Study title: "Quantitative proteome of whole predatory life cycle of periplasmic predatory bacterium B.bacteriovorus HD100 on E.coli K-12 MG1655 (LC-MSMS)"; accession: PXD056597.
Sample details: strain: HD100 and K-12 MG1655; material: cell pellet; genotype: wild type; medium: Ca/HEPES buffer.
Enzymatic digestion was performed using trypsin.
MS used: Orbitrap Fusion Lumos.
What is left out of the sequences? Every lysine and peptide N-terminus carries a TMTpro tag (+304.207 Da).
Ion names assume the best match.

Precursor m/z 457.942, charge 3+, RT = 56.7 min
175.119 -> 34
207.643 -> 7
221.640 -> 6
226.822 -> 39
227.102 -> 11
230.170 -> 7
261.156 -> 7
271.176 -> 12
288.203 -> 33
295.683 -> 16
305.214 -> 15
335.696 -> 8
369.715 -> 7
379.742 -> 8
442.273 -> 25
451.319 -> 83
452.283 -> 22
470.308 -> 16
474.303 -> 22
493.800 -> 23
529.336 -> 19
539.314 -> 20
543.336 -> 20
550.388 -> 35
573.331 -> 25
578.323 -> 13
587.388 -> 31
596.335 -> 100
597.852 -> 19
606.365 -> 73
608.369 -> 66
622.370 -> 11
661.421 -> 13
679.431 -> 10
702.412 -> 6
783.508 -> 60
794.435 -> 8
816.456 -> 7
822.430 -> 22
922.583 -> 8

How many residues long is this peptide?
Residue count: 7.

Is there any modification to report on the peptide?
None.

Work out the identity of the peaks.
b3 596.335 | y1 451.319 | y2 550.388 | b5 822.430 | b1 452.283 | b2 539.314 | intact tag 305.214 | y3-H2O 661.421 | b3-H2O 578.323 | y3 679.431 | a5 794.435 | y4-H2O(2+) 379.742

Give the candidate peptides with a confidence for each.
* FSGPEVK (99%)

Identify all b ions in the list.
b1, b2, b3 and b5.

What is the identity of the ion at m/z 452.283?
It is b1 at m/z 452.283: the first residue (F), charge 1+.

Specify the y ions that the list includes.
y1, y2 and y3.